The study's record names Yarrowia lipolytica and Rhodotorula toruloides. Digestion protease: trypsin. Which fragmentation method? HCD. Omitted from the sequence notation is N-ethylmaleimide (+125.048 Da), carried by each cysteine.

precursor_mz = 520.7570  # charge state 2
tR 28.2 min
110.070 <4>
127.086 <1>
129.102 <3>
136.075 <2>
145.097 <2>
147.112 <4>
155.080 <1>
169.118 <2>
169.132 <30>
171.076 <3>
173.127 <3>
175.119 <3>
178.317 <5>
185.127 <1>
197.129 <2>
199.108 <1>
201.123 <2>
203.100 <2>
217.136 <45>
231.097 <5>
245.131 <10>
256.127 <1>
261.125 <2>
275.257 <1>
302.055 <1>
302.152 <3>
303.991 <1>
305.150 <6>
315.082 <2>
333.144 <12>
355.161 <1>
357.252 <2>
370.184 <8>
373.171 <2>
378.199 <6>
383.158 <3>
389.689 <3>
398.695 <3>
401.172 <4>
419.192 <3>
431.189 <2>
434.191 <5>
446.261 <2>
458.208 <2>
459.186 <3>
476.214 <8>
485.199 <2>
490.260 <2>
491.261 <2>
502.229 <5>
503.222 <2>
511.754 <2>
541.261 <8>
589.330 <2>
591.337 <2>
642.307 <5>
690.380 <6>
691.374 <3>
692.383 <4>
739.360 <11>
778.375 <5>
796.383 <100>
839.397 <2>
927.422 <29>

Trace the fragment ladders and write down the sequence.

Precursor m/z 520.7570 at 2+ works out to 1039.499 Da neutral mass.

y series from the C-terminal end, starting value H2O + H+ (19.018):
y1 147.112: +128.094 = K
y? 378.199: +231.087 = an unassigned stretch
y? 541.261: +163.062 = Y
y? 642.307: +101.046 = T
y? 739.360: +97.053 = P
y? 796.383: +57.023 = G
y? 927.422: +131.039 = M
What is left from the last y ion to MH+: 113.08 = L/I

With a proton (1.007) as the starting point, the b ladder from the N-terminus reads:
b2 245.131: +244.124 = a gap that fits F + P, or L/I + M (order open)
b3 302.152: +57.021 = G

Sequence with mass gaps: LMGPTY<gap 231.087>K. Any L could be I.

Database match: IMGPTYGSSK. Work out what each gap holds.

231.087 = GSS (calculated 231.086)
The peptide's calculated mass is 1039.501 Da.

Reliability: confident, 99%
Identified fragments:
ion	m/z
internal-GP-CO	127.086
y1-H2O	129.102
Y immonium	136.075
y1	147.112
internal-GP	155.080
internal-PT	199.108
a2	217.136
b2	245.131
internal-GPT	256.127
b3	302.152
y7++	370.184
y4	378.199
y8-H2O++	389.689
y8++	398.695
internal-GPTY	419.192
p-H2O++	511.754
y5	541.261
y6	642.307
y7	739.360
y8-H2O	778.375
y8	796.383
y9	927.422